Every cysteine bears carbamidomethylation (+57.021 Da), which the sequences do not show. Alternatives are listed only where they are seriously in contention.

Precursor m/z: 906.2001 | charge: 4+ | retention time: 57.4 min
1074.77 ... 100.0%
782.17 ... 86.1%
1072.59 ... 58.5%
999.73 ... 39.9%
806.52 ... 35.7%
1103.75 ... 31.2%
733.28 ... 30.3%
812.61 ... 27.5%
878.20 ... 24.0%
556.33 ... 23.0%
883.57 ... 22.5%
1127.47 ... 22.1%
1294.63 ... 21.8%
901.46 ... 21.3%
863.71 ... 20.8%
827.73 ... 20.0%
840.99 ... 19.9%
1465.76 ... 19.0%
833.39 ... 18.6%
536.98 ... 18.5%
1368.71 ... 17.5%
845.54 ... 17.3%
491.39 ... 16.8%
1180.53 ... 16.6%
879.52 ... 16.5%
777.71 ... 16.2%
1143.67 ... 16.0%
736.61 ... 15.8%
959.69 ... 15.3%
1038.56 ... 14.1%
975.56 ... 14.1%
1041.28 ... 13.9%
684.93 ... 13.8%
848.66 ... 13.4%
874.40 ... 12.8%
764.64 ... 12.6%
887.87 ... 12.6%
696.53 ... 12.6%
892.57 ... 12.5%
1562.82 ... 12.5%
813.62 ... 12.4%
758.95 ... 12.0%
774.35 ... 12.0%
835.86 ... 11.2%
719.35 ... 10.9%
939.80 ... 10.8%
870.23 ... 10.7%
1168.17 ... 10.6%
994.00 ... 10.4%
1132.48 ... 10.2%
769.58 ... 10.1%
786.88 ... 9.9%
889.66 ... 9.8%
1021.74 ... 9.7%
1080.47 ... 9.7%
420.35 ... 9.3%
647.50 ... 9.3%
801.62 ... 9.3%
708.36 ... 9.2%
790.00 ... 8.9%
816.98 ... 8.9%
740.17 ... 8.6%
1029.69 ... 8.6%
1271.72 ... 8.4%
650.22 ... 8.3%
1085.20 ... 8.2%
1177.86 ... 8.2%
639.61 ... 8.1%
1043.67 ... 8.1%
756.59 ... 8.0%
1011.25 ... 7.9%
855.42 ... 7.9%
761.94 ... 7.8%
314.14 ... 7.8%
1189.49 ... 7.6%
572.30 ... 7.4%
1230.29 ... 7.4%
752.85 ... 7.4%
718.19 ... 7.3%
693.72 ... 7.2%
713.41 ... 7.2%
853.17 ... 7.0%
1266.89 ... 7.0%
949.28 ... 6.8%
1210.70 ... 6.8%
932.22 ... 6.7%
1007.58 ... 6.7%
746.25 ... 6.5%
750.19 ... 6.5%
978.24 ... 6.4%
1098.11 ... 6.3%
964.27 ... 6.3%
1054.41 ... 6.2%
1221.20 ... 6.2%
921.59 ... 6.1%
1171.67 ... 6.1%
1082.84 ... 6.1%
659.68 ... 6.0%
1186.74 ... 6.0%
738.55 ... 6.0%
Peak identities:
  556.33 y6
  719.35 y7 +Y
  833.39 y8 +N
  975.56 y10 +AA
  1072.59 y11 +P
  536.98 y11 2+
  1143.67 y12 +A
  572.30 y12 2+
  1271.72 y13 +Q
  1368.71 y14 +P
  684.93 y14 2+
  1465.76 y15 +P
  733.28 y15 2+
  1562.82 y16 +P
  782.17 y16 2+
  863.71 y17 2+ +Y
  1180.53 b10
  1294.63 b11 +N
  696.53 b12 2+ +P
  892.57 b16 2+
  1127.47 b20 2+
  1021.74 b18-H2O 2+
  708.36 a6
Candidate: TDTVYRSPIM[Oxidation]NPYAASLYPPPQAPAANYPAAAAR [near certain, 99%]
Molecular formula: C163H245N43O49S | Calculated monoisotopic mass: 3620.7722 Da | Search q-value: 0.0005 | Source protein: Fibulin-5 (FBLN5, A0A6J0UIF8) | Position in protein: 72-105 | Species: Pogona vitticeps | Neutral mass: 3620.771 Da | Residues the ladder does not order: T1-M10, Y13-S16, P29-R34

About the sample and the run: This sample is of Pogona vitticeps origin. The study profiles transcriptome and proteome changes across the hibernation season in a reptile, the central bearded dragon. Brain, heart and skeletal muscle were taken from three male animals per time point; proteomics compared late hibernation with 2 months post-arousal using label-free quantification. Proteins were proteolysed with trypsin. Measured on Orbitrap Fusion Lumos. Fragment masses are of low resolution, good to about 0.5 m/z.